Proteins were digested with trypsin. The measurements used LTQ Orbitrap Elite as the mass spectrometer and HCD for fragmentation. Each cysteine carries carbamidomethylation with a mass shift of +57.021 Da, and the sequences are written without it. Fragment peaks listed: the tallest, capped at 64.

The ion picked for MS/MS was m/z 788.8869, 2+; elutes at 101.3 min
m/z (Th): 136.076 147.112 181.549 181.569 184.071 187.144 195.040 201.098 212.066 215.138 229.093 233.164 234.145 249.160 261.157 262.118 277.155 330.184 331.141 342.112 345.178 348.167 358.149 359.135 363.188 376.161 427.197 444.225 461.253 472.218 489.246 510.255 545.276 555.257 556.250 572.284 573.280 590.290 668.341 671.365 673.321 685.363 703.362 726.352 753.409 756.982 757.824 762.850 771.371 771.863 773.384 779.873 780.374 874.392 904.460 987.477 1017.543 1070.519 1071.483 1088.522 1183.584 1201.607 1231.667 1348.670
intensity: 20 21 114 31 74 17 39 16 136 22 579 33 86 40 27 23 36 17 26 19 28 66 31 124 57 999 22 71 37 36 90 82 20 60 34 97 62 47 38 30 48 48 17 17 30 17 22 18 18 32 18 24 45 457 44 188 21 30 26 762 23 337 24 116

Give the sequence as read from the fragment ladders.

The precursor sits at m/z 788.8869 with charge 2+, so the neutral mass is 1575.759 Da.

y ladder, read from the C-terminal end, beginning with water plus a proton (19.018):
y1 147.112: +128.094 = K
y2 234.145: +87.033 = S
y3 363.188: +129.043 = E
y4 510.255: +147.067 = F
y5 673.321: +163.066 = Y
y7 874.392: +201.071 = a gap, perhaps N + S
y8 987.477: +113.085 = L/I
y9 1088.522: +101.045 = T
y10 1201.607: +113.085 = L/I
y11 1348.670: +147.063 = F
From the final y ion to the full peptide (MH+): 228.10 = a gap, perhaps D + L/I, or E + V, or M + P, or N + N

In the b series, reading runs from the N-terminus and begins at a proton (1.007):
b2 229.093: +228.086 = a gap, perhaps M + P, or N + N
b3 376.161: +147.068 = F
b4 489.246: +113.085 = L/I
b5 590.290: +101.044 = T
b(n) 904.460: +314.170 = a gap, perhaps K + W

Reading, N- to C-terminus: [228.086]FLTL[201.071]YFESK (unresolved stretches are given as masses). L = Leu or Ile.

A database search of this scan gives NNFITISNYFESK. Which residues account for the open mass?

228.086: NN, 228.086 by calculation
201.071: SN, 201.075 by calculation
Total: 1575.757 Da calculated, 1575.759 Da from the precursor.

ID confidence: 99%
Labelled peaks:
* 136.08 = immonium Y
* 147.11 = y1
* 187.14 = int(IT-28)
* 201.10 = a2
* 212.07 = b2-17
* 215.14 = int(IT)
* 229.09 = b2
* 233.16 = int(FI-28)
* 234.15 = y2
* 261.16 = int(FI)
* 262.12 = int(NF)
* 345.18 = y3-18
* 348.17 = a3
* 358.15 = b3-18
* 359.14 = b3-17
* 363.19 = y3
* 376.16 = b3
* 461.25 = a4
* 472.22 = b4-17
* 489.25 = b4
* 510.26 = y4
* 572.28 = b5-18
* 590.29 = b5
* 673.32 = y5
* 685.36 = b6-18
* 773.38 = b7-17
* 779.87 = p-18^2
* 780.37 = p-17^2
* 874.39 = y7
* 904.46 = b8
* 987.48 = y8
* 1070.52 = y9-18
* 1071.48 = y9-17
* 1088.52 = y9
* 1183.58 = y10-18
* 1201.61 = y10
* 1348.67 = y11